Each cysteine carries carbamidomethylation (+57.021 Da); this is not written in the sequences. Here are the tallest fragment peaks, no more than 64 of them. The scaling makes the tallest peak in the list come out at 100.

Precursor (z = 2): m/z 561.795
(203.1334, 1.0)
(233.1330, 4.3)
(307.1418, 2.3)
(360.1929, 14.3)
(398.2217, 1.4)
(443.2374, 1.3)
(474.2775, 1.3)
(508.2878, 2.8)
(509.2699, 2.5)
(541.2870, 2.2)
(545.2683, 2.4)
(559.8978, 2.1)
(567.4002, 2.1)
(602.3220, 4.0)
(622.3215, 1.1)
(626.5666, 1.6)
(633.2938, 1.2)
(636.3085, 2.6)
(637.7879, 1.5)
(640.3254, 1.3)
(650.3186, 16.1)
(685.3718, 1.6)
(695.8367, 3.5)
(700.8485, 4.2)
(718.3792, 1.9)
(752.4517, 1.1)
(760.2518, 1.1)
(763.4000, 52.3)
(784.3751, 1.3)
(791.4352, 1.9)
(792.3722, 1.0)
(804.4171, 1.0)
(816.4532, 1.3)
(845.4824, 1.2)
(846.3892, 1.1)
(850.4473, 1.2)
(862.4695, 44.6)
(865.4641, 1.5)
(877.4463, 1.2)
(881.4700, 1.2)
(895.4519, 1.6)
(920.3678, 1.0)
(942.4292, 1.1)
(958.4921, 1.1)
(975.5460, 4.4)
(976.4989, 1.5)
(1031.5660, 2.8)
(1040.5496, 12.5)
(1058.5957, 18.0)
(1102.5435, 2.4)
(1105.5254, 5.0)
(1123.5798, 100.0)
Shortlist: {"M[+15.9949]LVIEK[+86.0368]CK": "fairly confident"}
Modifications: oxidation on M1 and hydroxyisobutyrylation on K6
Elemental formula: C48H87N11O15S2
Monoisotopic mass: 1121.5825 Da
Explained intensity: 42%
Source protein: T-complex protein 1 subunit epsilon (Cct5, P80316)
Identified fragments:
| m/z | ion |
|---|---|
| 233.1330 | a2 |
| 307.1418 | y2 |
| 360.1929 | b3 |
| 602.3220 | b5 |
| 633.2938 | y4-NH3 |
| 650.3186 | y4 |
| 752.4517 | b6-CH4SO |
| 763.4000 | y5 |
| 816.4532 | b6 |
| 862.4695 | y6 |
| 975.5460 | y7 |

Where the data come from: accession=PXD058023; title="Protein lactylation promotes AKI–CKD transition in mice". The material is from Mus musculus. Kidney tissue ground in liquid nitrogen and lysed in 8 M urea with deacetylase inhibitors (NAM, TSA). Proteins reduced with DTT, alkylated with iodoacetamide and digested with trypsin. Lactyl-lysine peptides enriched, analysed by LC-MS/MS on a timsTOF Pro. Conditions of this sample: material: kidney. Proteins were cut into peptides with trypsin. Tandem mass spectra were obtained on timsTOF Pro. These are deconvoluted peaks, so an ion of higher charge, the precursor included, can appear at its 1+ m/z.